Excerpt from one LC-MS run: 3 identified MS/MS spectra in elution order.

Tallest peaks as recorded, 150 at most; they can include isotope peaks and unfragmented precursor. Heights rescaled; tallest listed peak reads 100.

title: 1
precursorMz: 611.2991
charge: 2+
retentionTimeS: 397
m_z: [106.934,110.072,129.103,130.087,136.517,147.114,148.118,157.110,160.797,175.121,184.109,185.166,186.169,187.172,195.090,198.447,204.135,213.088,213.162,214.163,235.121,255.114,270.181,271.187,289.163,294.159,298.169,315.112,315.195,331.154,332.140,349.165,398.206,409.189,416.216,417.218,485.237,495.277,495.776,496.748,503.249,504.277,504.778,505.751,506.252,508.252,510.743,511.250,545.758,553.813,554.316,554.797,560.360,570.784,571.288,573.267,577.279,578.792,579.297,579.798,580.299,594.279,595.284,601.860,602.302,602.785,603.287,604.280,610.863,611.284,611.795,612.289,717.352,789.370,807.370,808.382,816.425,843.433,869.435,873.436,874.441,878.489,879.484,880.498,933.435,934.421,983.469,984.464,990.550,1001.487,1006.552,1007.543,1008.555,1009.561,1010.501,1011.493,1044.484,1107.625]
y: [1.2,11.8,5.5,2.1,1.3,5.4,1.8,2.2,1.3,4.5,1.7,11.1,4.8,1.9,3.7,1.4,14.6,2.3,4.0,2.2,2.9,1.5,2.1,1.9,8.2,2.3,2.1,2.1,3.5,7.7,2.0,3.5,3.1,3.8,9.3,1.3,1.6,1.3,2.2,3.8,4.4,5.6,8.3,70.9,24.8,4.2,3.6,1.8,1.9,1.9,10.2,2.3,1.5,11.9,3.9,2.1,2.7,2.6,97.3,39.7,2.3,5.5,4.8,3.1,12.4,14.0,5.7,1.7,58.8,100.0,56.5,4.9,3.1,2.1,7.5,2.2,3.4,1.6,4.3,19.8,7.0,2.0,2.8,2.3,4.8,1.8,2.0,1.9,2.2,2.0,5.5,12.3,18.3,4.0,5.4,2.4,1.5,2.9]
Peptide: NPHGVDVSPDGK
Confidence: 99%
PTMs: none
Precursor mass error: +4.2 ppm
Cleavages seen: 8 of 11
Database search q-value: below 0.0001
Source protein: Cytochrome-c oxidase (DEACI_0711, A0A8S0WEF1)
Location: 320-331
Protein's organism: Acididesulfobacillus acetoxydans
Ions assigned:
110.07 → imm. H
129.10 → y1-H2O
130.09 → y1-NH3
147.11 → y1
184.11 → a2
204.14 → y2
294.16 → int HGV
331.15 → b3-H2O
332.14 → b3-NH3
349.17 → b3
398.21 → y4-H2O
409.19 → int HGVD
416.22 → y4
417.22 → y4 M+1
485.24 → y5-H2O
496.75 → y10-H2O^2
503.25 → y5
505.75 → y10^2
506.25 → y10^2 M+1
545.76 → y11-NH3^2
602.30 → p-H2O^2
602.79 → p-NH3^2
603.29 → p-NH3^2 M+1
717.35 → y7
816.43 → y8
873.44 → y9
874.44 → y9 M+1
1010.50 → y10

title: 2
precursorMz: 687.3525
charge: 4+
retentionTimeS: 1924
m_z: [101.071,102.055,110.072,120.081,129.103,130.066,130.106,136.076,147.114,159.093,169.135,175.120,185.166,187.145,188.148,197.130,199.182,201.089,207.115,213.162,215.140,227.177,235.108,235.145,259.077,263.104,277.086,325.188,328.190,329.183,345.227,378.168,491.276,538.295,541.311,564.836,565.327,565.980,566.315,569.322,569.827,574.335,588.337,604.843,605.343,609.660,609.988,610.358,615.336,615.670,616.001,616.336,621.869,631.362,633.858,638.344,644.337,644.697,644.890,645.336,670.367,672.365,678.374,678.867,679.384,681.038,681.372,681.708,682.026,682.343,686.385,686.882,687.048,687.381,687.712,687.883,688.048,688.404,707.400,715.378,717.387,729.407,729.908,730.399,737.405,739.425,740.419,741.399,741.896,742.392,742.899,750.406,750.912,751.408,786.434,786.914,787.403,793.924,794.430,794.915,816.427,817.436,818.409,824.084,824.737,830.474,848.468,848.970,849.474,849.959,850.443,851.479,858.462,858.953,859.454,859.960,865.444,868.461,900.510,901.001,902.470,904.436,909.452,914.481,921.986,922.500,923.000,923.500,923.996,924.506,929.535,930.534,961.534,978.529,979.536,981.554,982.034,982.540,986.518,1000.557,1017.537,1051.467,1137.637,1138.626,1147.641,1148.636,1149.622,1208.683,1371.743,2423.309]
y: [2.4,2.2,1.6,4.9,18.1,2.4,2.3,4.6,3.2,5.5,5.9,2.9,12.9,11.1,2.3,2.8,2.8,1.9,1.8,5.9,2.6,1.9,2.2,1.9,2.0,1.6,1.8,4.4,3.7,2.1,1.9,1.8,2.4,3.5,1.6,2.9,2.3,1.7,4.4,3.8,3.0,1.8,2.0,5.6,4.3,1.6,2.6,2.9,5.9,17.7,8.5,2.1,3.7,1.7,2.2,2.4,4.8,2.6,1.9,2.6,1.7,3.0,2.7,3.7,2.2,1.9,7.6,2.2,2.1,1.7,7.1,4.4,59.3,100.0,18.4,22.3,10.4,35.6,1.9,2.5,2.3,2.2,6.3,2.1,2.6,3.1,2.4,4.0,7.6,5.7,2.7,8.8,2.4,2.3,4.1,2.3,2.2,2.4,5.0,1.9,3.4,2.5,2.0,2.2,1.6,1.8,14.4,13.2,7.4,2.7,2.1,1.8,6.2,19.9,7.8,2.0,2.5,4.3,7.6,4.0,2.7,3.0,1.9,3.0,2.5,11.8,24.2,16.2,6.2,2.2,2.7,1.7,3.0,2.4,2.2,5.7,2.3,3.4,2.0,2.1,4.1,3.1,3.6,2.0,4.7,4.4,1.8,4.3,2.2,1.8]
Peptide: VIDFGGWEM[Oxidation]PVQYAGVIEEHKAVR
Confidence: 99%
PTMs: oxidation on M9
Precursor mass error: +8.2 ppm
Cleavages seen: 14 of 23
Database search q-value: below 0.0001
Source protein: Aminomethyltransferase (gcvT, A0A8S0WQU4)
Location: 20-43
Protein's organism: Acididesulfobacillus acetoxydans
Ions assigned:
101.07 → imm. Q
102.06 → imm. E
110.07 → imm. H
120.08 → imm. F
136.08 → imm. Y
159.09 → imm. W
175.12 → y1
185.17 → a2
213.16 → b2
325.19 → int PVQ
328.19 → b3
345.23 → y3
491.28 → y8^2
565.98 → y15^3
569.32 → y10^2
569.83 → y10^2 M+1
604.84 → y11^2
605.34 → y11^2 M+1
739.43 → y6
741.40 → y13-H2O^2
741.90 → y13-NH3^2
742.39 → y13-NH3^2 M+1
742.90 → y13-NH3^2 M+2
750.41 → y13^2
750.91 → y13^2 M+1
751.41 → y13^2 M+2
848.47 → y15^2
848.97 → y15^2 M+1
849.47 → y15^2 M+2
868.46 → y7
904.44 → b8
921.99 → y16^2
981.55 → y8
986.52 → y17^2
1051.47 → b9
1137.64 → y10
1208.68 → y11
1371.74 → y12

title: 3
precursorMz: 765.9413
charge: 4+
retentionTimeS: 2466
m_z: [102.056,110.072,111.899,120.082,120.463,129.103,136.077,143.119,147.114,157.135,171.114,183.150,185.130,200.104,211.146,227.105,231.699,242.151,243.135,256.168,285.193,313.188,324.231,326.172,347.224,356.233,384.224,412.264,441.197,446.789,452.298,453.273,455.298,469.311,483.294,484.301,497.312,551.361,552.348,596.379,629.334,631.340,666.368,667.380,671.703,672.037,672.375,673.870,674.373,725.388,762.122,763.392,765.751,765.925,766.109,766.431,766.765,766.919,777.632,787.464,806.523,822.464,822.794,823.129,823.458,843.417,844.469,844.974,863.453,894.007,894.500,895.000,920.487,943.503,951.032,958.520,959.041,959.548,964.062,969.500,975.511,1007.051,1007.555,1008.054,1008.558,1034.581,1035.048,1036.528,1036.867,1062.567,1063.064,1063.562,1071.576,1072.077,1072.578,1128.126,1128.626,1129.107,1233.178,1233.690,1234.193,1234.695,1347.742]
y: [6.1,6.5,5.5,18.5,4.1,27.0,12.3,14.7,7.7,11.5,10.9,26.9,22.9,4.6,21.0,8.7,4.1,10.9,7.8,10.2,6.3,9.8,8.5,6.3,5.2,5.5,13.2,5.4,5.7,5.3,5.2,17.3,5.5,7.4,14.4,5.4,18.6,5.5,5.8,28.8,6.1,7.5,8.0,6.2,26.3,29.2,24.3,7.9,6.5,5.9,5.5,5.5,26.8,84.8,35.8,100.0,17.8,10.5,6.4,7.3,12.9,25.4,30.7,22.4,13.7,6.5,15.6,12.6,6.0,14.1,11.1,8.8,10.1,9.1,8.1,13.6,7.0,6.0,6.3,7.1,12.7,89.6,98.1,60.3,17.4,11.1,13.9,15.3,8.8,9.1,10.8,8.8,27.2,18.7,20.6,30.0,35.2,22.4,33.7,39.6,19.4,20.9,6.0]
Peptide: IAAAGLVPIIEPEVDILSADKAESERLLK
Confidence: 90%
PTMs: none
Precursor mass error: +7.9 ppm
Cleavages seen: 13 of 28
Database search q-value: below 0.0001
Source protein: fructose-bisphosphate aldolase (DEACI_0562, A0A8S0WYF7)
Location: 177-205
Protein's organism: Acididesulfobacillus acetoxydans
Ions assigned:
102.06 → imm. E
129.10 → y1-H2O
143.12 → int GL-CO
147.11 → y1
157.14 → a2
171.11 → int GL
183.15 → int PI-CO
185.13 → b2
200.10 → int AAG
211.15 → int PI
227.11 → int EP
242.15 → int AGL
243.14 → int IE
256.17 → b3
313.19 → int AAGL
324.23 → int PII
326.17 → int PEV
356.23 → a5
384.22 → b5
441.20 → int PEVD
453.27 → int PIIE
497.31 → b6
596.38 → b7
671.70 → y18^3
672.04 → y18^3 M+1
672.38 → y18^3 M+2
673.87 → y12^2
674.37 → y12^2 M+1
806.52 → b9
822.46 → y22^3
822.79 → y22^3 M+1
823.13 → y22^3 M+2
823.46 → y22^3 M+3
844.47 → y15^2
844.97 → y15^2 M+1
894.01 → y16^2
958.52 → y17^2
1007.05 → y18^2
1007.56 → y18^2 M+1
1008.05 → y18^2 M+2
1008.56 → y18^2 M+3
1062.57 → y19-H2O^2
1063.06 → y19-H2O^2 M+1
1063.56 → y19-H2O^2 M+2
1071.58 → y19^2
1072.08 → y19^2 M+1
1072.58 → y19^2 M+2
1128.13 → y20^2
1128.63 → y20^2 M+1
1233.18 → y22^2
1233.69 → y22^2 M+1
1234.19 → y22^2 M+2
1234.70 → y22^2 M+3

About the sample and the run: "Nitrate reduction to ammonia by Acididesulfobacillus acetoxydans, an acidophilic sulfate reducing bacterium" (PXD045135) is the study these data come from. The sample originates from Acididesulfobacillus acetoxydans. Sample details: strain: DSM 29876; material: cells; medium: anoxic basal medium with glycerol and yeast extract; time: mid-exponential phase; treatment: nitrate as electron acceptor (20 mM nitrate). Proteins were subjected to digestion with trypsin. Instrument and fragmentation method: Orbitrap Exploris 480, HCD.